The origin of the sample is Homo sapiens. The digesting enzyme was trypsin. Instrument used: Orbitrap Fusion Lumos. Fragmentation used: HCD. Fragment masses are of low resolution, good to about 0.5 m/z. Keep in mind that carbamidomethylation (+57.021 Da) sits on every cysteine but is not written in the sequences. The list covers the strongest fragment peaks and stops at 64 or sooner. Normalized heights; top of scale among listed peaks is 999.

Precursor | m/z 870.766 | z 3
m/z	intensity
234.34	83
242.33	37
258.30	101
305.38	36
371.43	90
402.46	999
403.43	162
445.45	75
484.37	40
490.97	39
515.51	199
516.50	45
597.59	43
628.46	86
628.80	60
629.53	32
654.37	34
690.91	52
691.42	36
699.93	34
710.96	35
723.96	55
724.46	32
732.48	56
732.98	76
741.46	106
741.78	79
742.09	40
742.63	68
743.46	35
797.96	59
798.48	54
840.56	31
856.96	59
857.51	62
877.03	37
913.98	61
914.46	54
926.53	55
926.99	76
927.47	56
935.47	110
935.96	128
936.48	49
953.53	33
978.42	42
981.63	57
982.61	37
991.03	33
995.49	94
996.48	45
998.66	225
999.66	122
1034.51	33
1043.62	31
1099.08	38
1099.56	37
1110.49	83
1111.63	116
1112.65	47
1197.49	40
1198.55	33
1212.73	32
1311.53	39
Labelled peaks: {"234.34": "y2", "305.38": "y3", "402.46": "y4", "515.51": "y5", "258.30": "y5++", "628.46": "y6", "741.46": "y7", "371.43": "y7++", "998.66": "y9", "1111.63": "y10", "1212.73": "y11", "995.49": "b9", "1110.49": "b10", "1197.49": "b11", "1311.53": "b12", "699.93": "b13++", "935.47": "b17++", "981.63": "y9-NH3", "403.43": "y4 iso1", "516.50": "y5 iso1", "982.61": "y9-NH3 iso1", "996.48": "b9 iso1", "999.66": "y9 iso1", "1112.65": "y10 iso1", "1198.55": "b11 iso1"}
Top candidate: (carb)-NGPGFHNDIDSNSTIQEILIPASK
Match probability: 75%
Next best: something unlisted - 25%
Measured neutral mass: 2609.276 Da